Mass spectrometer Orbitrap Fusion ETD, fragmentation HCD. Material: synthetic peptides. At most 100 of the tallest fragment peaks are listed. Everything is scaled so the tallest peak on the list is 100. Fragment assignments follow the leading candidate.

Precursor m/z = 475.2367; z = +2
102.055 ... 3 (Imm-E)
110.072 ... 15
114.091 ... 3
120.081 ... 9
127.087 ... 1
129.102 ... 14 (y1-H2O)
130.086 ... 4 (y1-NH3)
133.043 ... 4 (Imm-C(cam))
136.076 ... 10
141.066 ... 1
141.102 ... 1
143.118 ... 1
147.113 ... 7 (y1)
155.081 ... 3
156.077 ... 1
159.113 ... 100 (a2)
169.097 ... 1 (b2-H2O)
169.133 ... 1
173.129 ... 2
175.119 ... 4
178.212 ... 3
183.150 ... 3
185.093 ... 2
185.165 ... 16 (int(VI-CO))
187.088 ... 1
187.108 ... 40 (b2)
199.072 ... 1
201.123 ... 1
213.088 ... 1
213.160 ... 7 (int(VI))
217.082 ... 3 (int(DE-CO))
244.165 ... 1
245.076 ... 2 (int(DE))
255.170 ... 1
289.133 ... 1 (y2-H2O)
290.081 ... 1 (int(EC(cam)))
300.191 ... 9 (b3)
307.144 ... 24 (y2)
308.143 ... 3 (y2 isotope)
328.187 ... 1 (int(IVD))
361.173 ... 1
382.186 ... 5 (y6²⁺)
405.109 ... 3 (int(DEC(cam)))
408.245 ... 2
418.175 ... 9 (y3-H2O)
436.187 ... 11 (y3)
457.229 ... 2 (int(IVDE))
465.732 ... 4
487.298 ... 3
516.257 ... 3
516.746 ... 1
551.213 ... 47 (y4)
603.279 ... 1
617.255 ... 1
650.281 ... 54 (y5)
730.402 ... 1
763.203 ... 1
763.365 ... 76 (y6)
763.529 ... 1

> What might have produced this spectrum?
SVIVDEC(cam)K [very strong]

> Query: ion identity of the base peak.
What appears at m/z 159.113 is a2, namely the first 2 residues (SV), charge 1+, minus CO.